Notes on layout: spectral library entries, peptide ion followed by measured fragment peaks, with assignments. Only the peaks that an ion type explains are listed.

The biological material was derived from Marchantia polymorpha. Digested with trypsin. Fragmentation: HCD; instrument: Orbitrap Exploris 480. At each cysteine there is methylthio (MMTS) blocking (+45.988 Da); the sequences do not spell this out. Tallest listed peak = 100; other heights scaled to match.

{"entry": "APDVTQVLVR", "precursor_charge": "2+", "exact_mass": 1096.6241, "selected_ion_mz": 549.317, "mz_values": [141.102, 169.097, 175.119, 185.092, 213.087, 274.187, 284.123, 312.155, 329.181, 355.196, 383.191, 387.271, 486.339, 504.795, 513.800, 614.397, 715.444, 814.512, 929.539, 1026.590], "intensity_values": [37.4, 20.1, 21.4, 11.9, 62.5, 5.6, 36.8, 15.6, 5.2, 13.2, 6.2, 12.8, 15.2, 5.5, 30.2, 33.1, 100.0, 50.5, 88.3, 9.6], "ion": ["a2", "b2", "y1", "internal-PD-CO", "internal-PD", "y2", "b3", "internal-PDV", "internal-VTQ", "a4", "b4", "y3", "y4", "y9-H2O^2", "y9^2", "y5", "y6", "y7", "y8", "y9"]}
How sure: high